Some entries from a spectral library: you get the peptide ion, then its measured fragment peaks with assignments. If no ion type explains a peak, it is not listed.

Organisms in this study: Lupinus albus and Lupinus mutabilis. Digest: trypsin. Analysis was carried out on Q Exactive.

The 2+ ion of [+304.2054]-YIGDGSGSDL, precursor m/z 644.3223
229.117=1089 = y_2-H2O
247.131=2688 = y_2
305.213=3399 = cleaved tag
440.273=2453 = a_1
468.277=10000 = b_1
581.360=4316 = b_2
638.378=1013 = b_3
753.410=2684 = b_4
810.432=1829 = b_5
897.459=1358 = b_6
954.489=1473 = b_7
1156.536=2457 = b_9
Confidence: very high, 99%

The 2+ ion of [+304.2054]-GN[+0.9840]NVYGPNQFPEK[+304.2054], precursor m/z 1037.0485
136.078=1775 = imm. Y
305.212=2393 = cleaved tag
362.234=3189 = b_1
451.318=5056 = y_1
477.262=10000 = b_2
591.305=2814 = b_3
677.413=8698 = y_3
690.375=2820 = b_4
824.479=1951 = y_4
853.436=3378 = b_5
910.460=2012 = b_6
1028.035=2665 = parent-H2O++
1121.549=970 = b_8
1163.625=1259 = y_7
1220.654=2414 = y_8
1249.618=1667 = b_9
1368.681=773 = a_10
1378.645=964 = b_10-H2O
1383.715=1628 = y_9
1396.683=2655 = b_10
1596.836=2957 = y_11
1622.766=833 = b_12
Confidence: very high, 99%

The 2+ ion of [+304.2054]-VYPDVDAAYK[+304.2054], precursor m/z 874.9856
305.211=3816 = cleaved tag
404.280=10000 = b_1
427.184=673 = int PDVD
451.317=5982 = y_1
539.349=1730 = a_2
567.343=5000 = b_2
614.381=1740 = y_2
756.454=1918 = y_4
779.424=1232 = b_4
853.467=1228 = y_5-H2O
970.546=1022 = y_6
993.515=1307 = b_6
1135.584=1143 = b_8
1182.629=4454 = y_8
1345.694=2846 = y_9
Confidence: very high, 99%

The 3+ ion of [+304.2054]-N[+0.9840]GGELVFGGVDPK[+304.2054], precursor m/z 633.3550
214.121=413 = int GGV
262.119=1000 = int FGG
274.690=2661 = y_2++
305.213=1300 = cleaved tag
420.243=2422 = b_1
451.319=3762 = y_1
548.371=10000 = y_2
663.314=3618 = b_4
748.417=735 = a_5
776.409=6255 = b_5
819.498=496 = y_5
857.466=342 = b_6-H2O
875.480=5952 = b_6
1022.556=1062 = b_7
1136.585=1096 = b_9
Confidence: very high, 99%